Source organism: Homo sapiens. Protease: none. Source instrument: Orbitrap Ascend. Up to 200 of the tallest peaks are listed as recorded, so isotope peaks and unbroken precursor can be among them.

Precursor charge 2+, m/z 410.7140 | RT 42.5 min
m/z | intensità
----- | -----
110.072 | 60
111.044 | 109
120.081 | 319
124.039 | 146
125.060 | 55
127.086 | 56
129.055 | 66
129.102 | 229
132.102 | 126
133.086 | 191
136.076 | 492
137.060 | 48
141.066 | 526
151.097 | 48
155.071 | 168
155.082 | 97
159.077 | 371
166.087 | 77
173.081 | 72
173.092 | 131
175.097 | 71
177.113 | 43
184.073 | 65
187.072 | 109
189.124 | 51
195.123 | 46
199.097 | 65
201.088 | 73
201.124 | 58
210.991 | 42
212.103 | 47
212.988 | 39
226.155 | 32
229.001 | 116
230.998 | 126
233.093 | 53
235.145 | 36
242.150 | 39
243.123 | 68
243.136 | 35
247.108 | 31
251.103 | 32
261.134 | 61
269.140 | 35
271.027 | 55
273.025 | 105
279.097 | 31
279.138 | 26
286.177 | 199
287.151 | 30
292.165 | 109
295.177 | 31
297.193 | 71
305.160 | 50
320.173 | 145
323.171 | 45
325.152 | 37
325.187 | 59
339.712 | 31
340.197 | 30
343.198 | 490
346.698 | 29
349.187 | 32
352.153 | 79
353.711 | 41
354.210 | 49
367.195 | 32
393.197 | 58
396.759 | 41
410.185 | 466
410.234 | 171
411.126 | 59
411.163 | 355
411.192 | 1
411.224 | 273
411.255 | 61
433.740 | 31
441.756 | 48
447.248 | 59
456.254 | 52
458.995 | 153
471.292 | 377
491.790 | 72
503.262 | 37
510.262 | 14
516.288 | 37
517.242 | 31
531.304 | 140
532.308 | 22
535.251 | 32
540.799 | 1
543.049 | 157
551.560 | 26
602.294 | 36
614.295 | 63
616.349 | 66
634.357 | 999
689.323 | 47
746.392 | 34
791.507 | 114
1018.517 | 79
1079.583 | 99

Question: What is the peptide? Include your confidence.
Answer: GEYKGPGL
Certainty: high

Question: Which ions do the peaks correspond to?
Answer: 132.102 = y1, 189.124 = y2, 286.177 = y3, 343.198 = y4, 471.292 = y5, 634.357 = y6, 187.072 = b2, 535.251 = b5, 689.323 = b7, 325.187 = y4-H2O, 517.242 = b5-H2O, 614.295 = b6-H2O, 159.077 = a2, 212.103 = internal-GPG, 340.197 = internal-KGPG, 349.187 = internal-YKG, 136.076 = imm Y